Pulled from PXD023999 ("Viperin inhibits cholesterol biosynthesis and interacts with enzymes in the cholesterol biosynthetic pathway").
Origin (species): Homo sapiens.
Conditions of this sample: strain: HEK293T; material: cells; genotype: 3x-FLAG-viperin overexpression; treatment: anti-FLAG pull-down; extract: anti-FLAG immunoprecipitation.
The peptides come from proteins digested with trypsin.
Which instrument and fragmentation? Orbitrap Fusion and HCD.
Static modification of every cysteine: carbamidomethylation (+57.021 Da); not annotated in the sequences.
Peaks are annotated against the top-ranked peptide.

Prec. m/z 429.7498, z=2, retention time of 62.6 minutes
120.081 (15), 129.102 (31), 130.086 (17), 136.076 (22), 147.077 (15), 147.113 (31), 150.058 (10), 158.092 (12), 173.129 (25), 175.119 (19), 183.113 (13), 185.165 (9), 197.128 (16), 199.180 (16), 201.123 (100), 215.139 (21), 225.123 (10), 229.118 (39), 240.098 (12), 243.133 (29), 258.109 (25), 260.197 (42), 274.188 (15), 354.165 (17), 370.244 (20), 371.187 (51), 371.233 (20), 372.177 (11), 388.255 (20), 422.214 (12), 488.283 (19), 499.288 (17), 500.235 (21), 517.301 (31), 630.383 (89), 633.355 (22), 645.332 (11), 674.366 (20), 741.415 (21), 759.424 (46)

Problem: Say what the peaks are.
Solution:
147.113 y1
260.197 y2
388.255 y3
517.301 y4
630.383 y5
759.424 y6
229.118 b2
129.102 y1-H2O
130.086 y1-NH3
370.244 y3-H2O
371.233 y3-NH3
499.288 y4-H2O
741.415 y6-H2O
201.123 a2
215.139 int(EL-CO)
225.123 int(EL-H2O)
240.098 int(EQ-H2O)
243.133 int(EL)
258.109 int(EQ)
354.165 int(ELE-H2O)
372.177 int(ELE)
500.235 int(ELEQ)

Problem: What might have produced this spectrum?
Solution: VELEQLK
Conf.: almost certain

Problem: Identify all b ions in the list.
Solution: b2.